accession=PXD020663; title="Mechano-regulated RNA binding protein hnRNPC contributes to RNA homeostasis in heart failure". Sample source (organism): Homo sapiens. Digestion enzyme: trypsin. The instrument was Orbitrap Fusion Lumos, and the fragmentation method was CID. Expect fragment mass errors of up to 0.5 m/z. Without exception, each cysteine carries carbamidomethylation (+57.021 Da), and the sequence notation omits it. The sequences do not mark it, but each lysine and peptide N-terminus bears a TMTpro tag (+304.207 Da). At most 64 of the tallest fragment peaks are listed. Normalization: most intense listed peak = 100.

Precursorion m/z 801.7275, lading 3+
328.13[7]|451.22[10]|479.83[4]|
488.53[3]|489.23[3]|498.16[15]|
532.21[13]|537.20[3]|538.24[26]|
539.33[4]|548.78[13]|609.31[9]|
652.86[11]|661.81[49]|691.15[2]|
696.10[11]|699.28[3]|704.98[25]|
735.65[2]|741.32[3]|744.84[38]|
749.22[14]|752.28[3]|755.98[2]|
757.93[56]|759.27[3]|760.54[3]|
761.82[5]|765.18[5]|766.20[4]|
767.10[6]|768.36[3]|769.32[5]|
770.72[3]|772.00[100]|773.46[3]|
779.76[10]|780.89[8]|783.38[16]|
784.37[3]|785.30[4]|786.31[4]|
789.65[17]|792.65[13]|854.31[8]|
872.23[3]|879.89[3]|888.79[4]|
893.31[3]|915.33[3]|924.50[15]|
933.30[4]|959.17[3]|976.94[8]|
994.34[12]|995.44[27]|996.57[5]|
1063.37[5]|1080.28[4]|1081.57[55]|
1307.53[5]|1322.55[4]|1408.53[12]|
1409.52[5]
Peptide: EDGADTTSPETPDSSASK
How sure: secure, 99%
Molecular formula: C86[13C]14H161N21[15N]4O42 | Monoisotopic mass: 2402.1582 Da | Error: +1.0 ppm | Matched intensity: 54% | Species: Homo sapiens | Termini: one end was not made by the enzyme | Stretches of unproven order: E1-T6, P9-E10, P12-D13
Fragment annotation:
451.22 y1
498.16 y7++ or b7++
532.21 b2-NH3 or b8-H2O++
538.24 y2
539.33 y2 isotope
548.78 y8++
609.31 y3
652.86 y10-H2O++
661.81 y10++
704.98 b11++
744.84 b12-H2O++ or b12-NH3++
755.98 y12++
783.38 y5
784.37 y5 isotope
854.31 b14++
888.79 b15-H2O++
893.31 b6
924.50 b16-H2O++
933.30 b16++
994.34 b7
995.44 y7
996.57 y7 isotope
1063.37 b8-H2O
1081.57 b8
1307.53 b10
1322.55 y10
1408.53 b11